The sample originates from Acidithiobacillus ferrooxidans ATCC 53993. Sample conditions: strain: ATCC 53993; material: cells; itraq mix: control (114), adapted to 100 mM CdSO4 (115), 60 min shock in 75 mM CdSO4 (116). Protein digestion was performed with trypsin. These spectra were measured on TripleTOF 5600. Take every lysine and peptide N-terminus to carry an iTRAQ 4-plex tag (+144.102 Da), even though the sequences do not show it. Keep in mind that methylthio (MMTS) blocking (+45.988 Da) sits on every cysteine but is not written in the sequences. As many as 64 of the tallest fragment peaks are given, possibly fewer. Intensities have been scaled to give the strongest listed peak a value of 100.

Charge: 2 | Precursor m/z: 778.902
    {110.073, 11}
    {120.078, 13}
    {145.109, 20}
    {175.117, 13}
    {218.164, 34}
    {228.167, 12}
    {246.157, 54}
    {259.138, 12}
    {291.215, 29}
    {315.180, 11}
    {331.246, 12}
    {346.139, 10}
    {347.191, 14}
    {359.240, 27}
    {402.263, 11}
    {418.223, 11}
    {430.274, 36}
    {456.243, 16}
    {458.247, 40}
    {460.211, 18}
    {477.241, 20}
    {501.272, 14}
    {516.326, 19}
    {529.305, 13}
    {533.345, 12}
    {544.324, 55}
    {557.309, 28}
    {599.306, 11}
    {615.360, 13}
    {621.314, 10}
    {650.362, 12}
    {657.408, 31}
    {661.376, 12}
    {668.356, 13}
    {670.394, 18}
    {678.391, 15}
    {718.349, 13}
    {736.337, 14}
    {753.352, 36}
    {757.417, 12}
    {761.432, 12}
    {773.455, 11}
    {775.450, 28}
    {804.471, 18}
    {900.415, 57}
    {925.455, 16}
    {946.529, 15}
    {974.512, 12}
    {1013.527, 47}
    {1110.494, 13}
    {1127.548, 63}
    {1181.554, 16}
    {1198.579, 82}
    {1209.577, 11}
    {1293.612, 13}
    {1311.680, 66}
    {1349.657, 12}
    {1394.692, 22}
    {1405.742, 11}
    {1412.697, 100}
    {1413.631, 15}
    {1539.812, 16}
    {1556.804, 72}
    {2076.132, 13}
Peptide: TIANLFFENSTR
Reliability: almost certain, 99%
PTMs: only the fixed ones | Elemental formula: C67[13C]3H109N18[15N]O21 | Matched intensity: 47% | Bonds covered: 8 of 11 | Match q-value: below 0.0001 | Order taken from the database: F7-E8, N9-T11
Assignments: 175.12 y1, 477.24 y4, 753.35 y6, 900.42 y7, 1127.55 y9, 1198.58 y10, 1311.68 y11, 246.16 b1, 359.24 b2, 430.27 b3, 544.32 b4, 657.41 b5, 804.47 b6, 259.14 y2-NH3, 460.21 y4-NH3, 736.34 y6-NH3, 1181.55 y10-NH3, 218.16 a1, 331.25 a2, 516.33 a4, 120.08 F immonium, 145.11 whole tag